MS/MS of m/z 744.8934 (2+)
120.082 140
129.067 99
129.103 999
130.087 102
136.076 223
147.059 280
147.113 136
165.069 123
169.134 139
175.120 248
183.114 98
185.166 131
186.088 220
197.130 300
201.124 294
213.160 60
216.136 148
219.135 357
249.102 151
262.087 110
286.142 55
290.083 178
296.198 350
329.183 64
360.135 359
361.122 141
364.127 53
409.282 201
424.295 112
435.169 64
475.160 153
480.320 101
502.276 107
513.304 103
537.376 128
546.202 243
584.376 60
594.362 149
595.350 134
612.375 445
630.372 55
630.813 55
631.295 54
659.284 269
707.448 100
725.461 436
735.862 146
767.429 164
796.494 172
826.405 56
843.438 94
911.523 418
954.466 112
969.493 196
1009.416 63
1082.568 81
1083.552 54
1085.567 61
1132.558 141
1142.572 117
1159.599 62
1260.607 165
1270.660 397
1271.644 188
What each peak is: 219.135 -> y2 +IS | 513.304 -> b5 | 612.375 -> b6 +V | 725.461 -> b7 +I | 796.494 -> b8 +A | 911.523 -> b9 +D | 1085.567 -> b10 +C(+71.04) | 1270.660 -> b12 +GQ | 201.124 -> y2-18 | 329.183 -> y3-18 | 594.362 -> b6-18 | 595.350 -> b6-17 | 707.448 -> b7-18 | 584.376 -> a6 | 296.198 -> internal-PVV | 360.135 -> internal-C(+71.04)GQ | 361.122 -> internal-ADC(+71.04) | 409.282 -> internal-PVVI | 424.295 -> internal-KPVV | 475.160 -> internal-DC(+71.04)GQ | 480.320 -> internal-PVVIA
Assignment: TSKPVVIADC(+71.04)GQIS, very likely
Formula: C63H109N17O22S; Monoisotopic mass: 1487.7654 Da; Precursor mass error: +4.6 ppm; Matched intensity: 41%; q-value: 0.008; Organism: Arabidopsis thaliana

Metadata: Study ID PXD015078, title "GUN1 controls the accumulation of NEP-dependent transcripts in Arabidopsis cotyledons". The sample originates from Arabidopsis thaliana. Conditions of this sample: strain: Col-0; genotype: wild type; material: seedlings (cotyledons); treatment: none (no lincomycin); time: 6 days after sowing; extract: soluble protein fraction. Digestion protease: trypsin. Acquisition was done on Q Exactive.